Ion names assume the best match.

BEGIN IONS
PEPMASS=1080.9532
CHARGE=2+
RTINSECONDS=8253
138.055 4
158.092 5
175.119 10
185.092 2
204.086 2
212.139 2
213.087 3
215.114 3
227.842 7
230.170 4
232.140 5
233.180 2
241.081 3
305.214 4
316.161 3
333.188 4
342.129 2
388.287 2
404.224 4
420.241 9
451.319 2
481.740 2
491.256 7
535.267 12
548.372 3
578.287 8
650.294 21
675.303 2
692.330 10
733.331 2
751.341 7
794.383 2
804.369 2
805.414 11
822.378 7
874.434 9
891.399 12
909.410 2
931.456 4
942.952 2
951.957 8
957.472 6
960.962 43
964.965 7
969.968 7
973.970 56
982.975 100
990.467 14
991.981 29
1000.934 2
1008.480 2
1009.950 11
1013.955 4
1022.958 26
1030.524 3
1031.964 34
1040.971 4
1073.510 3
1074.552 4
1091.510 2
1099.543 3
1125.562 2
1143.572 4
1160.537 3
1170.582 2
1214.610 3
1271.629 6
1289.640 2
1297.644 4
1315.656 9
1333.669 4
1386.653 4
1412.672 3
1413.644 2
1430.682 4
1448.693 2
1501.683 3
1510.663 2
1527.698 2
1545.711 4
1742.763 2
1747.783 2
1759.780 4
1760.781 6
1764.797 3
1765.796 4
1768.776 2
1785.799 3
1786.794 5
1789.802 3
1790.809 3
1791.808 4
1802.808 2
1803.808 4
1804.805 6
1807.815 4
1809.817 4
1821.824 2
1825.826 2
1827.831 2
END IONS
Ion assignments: y1 (175.119), y2 (232.140), y3 (333.188), y4 (404.224), y5 (491.256), y6 (578.287), y7 (692.330), y8 (805.414), b1 (420.241), b2 (535.267), b3 (650.294), b4 (751.341), b5 (822.378), b6 (909.410), b7 (1008.480), y1-NH3 (158.092), y2-NH3 (215.114), y3-NH3 (316.161), y7-NH3 (675.303), y9-H3PO4 (874.434), y14-H3PO4 (1413.644), b4-H2O (733.331), b5-H2O (804.369), b6-H2O (891.399), b7-H2O (990.467), b8-H3PO4 (1091.510), a5 (794.383), p-H3PO4^2 (1031.964), cleaved tag (305.214)
What it could be:
#1 [TMTpro]-DDDTASVT[Phospho]S[Phospho]LNSSATGR: 70%
#2 [TMTpro]-DDDTAS[Phospho]VTS[Phospho]LNSSATGR: 25%
Protein's organism: Homo sapiens
Observed mass: 2159.892 Da

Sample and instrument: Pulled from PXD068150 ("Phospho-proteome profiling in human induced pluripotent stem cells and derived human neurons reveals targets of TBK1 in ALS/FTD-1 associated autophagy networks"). Sampled organism(s): Homo sapiens. The peptides result from digestion with trypsin. Fragmentation was carried out by HCD.